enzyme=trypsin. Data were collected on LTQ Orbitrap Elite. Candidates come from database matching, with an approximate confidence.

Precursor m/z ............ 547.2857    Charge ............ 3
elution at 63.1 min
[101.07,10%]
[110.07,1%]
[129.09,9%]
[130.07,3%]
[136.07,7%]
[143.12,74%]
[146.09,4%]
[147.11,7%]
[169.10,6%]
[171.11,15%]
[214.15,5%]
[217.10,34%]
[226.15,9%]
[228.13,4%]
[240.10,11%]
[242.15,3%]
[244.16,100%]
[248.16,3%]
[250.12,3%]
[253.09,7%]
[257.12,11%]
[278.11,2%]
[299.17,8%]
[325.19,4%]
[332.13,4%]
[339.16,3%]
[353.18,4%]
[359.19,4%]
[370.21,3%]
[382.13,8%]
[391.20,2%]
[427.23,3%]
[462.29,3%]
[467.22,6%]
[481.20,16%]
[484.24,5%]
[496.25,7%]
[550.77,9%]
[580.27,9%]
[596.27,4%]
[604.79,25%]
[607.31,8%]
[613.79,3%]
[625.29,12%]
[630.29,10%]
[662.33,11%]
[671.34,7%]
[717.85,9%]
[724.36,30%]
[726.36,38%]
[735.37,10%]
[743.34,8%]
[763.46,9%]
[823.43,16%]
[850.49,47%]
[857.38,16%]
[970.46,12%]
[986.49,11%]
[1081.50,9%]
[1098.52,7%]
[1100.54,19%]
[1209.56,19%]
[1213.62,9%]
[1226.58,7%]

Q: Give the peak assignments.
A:
- 147.11: y1 +K
- 244.16: y2 +P
- 359.19: y3 +D
- 496.25: y4 +H
- 625.29: y5 +E
- 724.36: y6 +V
- 823.43: y7 +V
- 986.49: y8 +Y
- 1100.54: y9 +N
- 550.77: y9^2
- 1213.62: y10 +I
- 607.31: y10^2
- 671.34: y11^2 +Q
- 735.37: y12^2 +Q
- 171.11: b2 +GI
- 299.17: b3 +Q
- 427.23: b4 +Q
- 226.15: y2-H2O
- 662.33: y11-H2O^2
- 726.36: y12-H2O^2
- 143.12: a2
- 214.15: int IQ-CO
- 228.13: int IN
- 242.15: int IQ
- 250.12: int NY-CO
- 253.09: int HD
- 257.12: int QQ
- 278.11: int NY
- 370.21: int IQQ
- 382.13: int EHD
- 391.20: int INY
- 481.20: int VEHD
- 101.07: immonium Q
- 110.07: immonium H

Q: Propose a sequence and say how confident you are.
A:
  GIQQINYVVEHDPK (confidence 99%)

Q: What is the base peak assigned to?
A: m/z 244.16 is y2: the last 2 residues (PK), charge 1+.

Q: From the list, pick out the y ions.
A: y1, y2, y3, y4, y5, y6, y7, y8, y9, y10, y11 and y12.

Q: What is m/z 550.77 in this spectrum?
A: The signal at m/z 550.77 corresponds to y9^2, namely the last 9 residues (NYVVEHDPK), charge 2+.